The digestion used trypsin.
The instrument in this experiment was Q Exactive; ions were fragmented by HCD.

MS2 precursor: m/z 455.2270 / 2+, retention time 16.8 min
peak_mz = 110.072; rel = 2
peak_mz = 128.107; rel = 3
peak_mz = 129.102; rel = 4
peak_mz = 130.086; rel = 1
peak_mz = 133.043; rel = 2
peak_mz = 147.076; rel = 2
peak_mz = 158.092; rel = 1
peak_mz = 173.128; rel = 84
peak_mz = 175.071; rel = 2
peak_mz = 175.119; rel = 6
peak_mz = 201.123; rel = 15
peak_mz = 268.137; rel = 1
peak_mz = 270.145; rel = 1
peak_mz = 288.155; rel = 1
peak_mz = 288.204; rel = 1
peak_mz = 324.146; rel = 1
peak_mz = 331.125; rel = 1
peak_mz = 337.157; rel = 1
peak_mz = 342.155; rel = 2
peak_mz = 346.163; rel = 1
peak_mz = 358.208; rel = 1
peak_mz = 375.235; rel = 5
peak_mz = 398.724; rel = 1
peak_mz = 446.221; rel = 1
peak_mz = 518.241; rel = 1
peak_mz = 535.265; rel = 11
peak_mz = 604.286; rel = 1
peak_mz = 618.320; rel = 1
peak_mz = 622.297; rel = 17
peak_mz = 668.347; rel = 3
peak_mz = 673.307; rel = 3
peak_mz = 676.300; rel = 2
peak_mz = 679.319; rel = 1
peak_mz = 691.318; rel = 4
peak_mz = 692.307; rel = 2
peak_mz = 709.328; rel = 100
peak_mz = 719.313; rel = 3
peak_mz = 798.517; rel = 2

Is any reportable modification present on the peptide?
Yes. Mods: carbamidomethylation on C5.

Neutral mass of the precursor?
908.439 Da, where the mass equals 2 times (m/z − 1.00728).

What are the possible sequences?
SLSSC(+57.02)SLR (0.99)

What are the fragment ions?
133.043: imm C(cam)
147.076: internal SS-28
158.092: y1-17
173.128: a2
175.071: internal SS
175.119: y1
201.123: b2
268.137: y4^2+
270.145: b3-18
288.155: b3
288.204: y2
346.163: y6-18^2+
358.208: y3-17
375.235: y3
446.221: prec-18^2+
518.241: y4-17
535.265: y4
604.286: y5-18
622.297: y5
691.318: y6-18
692.307: y6-17
709.328: y6